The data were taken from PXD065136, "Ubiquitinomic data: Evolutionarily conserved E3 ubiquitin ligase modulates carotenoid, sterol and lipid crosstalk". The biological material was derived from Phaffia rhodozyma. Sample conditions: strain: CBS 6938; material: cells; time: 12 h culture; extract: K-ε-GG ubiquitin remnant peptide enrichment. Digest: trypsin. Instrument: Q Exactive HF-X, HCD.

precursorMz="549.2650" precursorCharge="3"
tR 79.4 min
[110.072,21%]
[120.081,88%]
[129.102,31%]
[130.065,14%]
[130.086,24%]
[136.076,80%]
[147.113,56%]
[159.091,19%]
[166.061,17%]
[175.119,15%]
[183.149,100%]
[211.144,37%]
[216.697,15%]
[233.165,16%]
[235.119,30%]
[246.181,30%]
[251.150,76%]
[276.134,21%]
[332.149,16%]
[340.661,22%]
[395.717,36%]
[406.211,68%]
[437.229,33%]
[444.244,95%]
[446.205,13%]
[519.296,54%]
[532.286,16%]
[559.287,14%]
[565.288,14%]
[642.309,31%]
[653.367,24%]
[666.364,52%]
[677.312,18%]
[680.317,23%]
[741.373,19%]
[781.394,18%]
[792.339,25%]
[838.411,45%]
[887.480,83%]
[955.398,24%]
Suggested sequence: LHWQDQGDFLC(+57.02)VK, 0.99
Mods: carbamidomethylation on C11
Elemental formula: C74H108N20O21S
Precursor error: +0.8 ppm
Bond coverage: 11 of 12
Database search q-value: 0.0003
Source protein: Eukaryotic translation initiation factor 3 subunit B (PRT1, A0A0F7SQ31)
Observed mass: 1644.773 Da
Annotation: 120.081 [immonium F] | 251.150 [b2] | 406.211 [y3] | 147.113 [y1] | 519.296 [y4] | 666.364 [y5] | 838.411 [y7] | 437.229 [b3] | 129.102 [y1-H2O] | 246.181 [y2] | 130.086 [y1-NH3] | 680.317 [b5] | 340.661 [b5^2] | 110.072 [immonium H] | 159.091 [immonium W] | 781.394 [y6] | 332.149 [b5-NH3^2] | 565.288 [b4]